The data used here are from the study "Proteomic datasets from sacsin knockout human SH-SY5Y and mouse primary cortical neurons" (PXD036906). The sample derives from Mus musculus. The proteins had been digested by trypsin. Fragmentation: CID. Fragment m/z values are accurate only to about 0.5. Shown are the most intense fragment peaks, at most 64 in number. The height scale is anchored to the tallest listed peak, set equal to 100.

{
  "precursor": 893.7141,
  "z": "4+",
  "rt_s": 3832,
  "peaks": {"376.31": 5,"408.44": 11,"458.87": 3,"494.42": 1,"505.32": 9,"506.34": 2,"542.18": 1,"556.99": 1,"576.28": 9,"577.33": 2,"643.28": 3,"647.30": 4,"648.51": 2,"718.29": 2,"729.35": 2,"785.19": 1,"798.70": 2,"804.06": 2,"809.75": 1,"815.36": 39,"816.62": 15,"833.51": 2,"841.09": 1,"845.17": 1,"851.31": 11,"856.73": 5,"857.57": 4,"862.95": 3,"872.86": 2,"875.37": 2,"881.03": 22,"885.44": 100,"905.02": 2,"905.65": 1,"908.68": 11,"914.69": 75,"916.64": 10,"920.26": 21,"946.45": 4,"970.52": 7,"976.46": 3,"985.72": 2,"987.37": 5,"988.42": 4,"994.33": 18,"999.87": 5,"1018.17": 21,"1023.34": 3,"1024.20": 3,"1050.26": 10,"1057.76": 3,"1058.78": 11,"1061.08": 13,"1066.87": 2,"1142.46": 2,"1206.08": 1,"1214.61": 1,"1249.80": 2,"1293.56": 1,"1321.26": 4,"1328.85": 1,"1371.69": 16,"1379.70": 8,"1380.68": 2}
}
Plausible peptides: unknown
Measured neutral mass: 3570.827 Da